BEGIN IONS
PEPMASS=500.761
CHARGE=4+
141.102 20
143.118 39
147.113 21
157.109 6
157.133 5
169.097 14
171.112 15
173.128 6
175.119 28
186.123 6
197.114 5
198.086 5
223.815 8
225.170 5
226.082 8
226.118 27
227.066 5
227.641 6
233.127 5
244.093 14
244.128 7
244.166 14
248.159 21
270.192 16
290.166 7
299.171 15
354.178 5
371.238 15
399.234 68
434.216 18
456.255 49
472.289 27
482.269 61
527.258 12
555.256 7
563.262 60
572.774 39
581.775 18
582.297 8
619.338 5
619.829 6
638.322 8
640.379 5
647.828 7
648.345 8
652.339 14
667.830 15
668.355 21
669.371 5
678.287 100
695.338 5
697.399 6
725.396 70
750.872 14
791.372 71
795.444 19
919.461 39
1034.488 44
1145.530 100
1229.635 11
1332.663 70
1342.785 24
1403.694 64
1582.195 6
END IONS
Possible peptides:
1. RLETPAGLQDKIDEC[Carbamidomethyl]VR - 99%
Modifications: carbamidomethylation on C15
Monoisotopic mass: 1999.0157 Da
Bond coverage: 14 of 16
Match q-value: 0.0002
Stretches of unproven order: R1-L2, C15-V16
Ion assignments:
141.102 PA-CO internal
143.118 GL-CO internal
157.109 y1-H2O
169.097 PA internal
171.112 GL internal
175.119 y1
226.118 PAG internal
244.093 QD internal
244.128 DK internal
270.192 b2
290.166 b5-H2O 2+
299.171 b5 2+
371.238 a3
399.234 b3
434.216 y3
482.269 b4-H2O
563.262 y4
572.774 y9-H2O 2+
581.775 y9 2+
638.322 y10 2+
678.287 y5
697.399 a7
725.396 b7
750.872 y13 2+
791.372 y6
919.461 y7
1034.488 y8
1145.530 y9-NH3
1332.663 y11
1403.694 y12

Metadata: Material from Verticillium dahliae JR2 was analysed. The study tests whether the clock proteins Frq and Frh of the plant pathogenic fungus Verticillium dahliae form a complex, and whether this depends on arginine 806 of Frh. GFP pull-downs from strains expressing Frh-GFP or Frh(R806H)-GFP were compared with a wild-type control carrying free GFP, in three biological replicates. Sample conditions: strain: JR2; material: mycelium; medium: simulated xylem medium; time: 2 days; extract: GFP pull-down eluate. The digestion used trypsin. The experiment used Q Exactive HF as its mass spectrometer. The software merged each recognised isotope cluster into one peak at charge 1.